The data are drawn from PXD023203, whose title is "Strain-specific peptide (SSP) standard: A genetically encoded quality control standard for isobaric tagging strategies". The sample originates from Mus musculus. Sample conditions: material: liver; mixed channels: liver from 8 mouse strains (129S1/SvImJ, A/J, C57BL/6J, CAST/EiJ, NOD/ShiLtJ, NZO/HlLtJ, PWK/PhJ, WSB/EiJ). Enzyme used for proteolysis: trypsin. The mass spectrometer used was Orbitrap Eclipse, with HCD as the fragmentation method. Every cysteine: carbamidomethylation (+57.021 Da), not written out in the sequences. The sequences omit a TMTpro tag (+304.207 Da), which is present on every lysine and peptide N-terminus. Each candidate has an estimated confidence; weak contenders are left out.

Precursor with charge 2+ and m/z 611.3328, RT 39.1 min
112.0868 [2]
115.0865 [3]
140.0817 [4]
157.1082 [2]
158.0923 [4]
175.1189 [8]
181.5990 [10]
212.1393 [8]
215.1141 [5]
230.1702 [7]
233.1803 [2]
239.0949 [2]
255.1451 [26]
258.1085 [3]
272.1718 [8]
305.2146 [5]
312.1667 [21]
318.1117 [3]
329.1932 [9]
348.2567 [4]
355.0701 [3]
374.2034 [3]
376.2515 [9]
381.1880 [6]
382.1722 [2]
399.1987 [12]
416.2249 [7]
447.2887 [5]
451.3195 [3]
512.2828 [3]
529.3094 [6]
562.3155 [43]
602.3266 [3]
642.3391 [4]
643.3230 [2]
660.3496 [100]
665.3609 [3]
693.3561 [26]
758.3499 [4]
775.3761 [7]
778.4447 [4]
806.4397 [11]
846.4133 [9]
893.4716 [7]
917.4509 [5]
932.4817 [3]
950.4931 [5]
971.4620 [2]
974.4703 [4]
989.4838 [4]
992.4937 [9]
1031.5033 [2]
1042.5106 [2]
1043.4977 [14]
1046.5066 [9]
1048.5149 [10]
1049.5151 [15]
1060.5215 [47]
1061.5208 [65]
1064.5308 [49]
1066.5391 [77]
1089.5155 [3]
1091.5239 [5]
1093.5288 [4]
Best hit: AADMLSGPR [99%]
PTMs: only the fixed ones
Chemical formula: C45[13C]7H89N13[15N]2O16S
Mass error: +0.2 ppm
Matched intensity: 49%
Bond coverage: 8 of 8
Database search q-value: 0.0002
Protein: Delta-1-pyrroline-5-carboxylate dehydrogenase, mitochondrial (Aldh4a1, Q8CHT0)
Protein positions: 130-138
Organism: Mus musculus
Precursor neutral mass: 1220.651 Da
Annotation: 660.3496 = y6, 562.3155 = b3, 255.1451 = y2-NH3, 693.3561 = b4, 312.1667 = y3-NH3, 399.1987 = y4-NH3, 806.4397 = b5, 376.2515 = b1, 329.1932 = y3, 846.4133 = y8, 175.1189 = y1, 272.1718 = y2, 893.4716 = b6, 416.2249 = y4, 775.3761 = y7, 529.3094 = y5, 447.2887 = b2, 950.4931 = b7, 305.2146 = whole tag, 158.0923 = y1-NH3, 778.4447 = a5, 758.3499 = y7-NH3, 348.2567 = a1, 642.3391 = y6-H2O, 602.3266 = precursor-H2O++, 318.1117 = int. ADM, 512.2828 = y5-NH3, 932.4817 = b7-H2O, 665.3609 = a4, 112.0868 = imm(R-NH3), 643.3230 = y6-NH3, 157.1082 = y1-H2O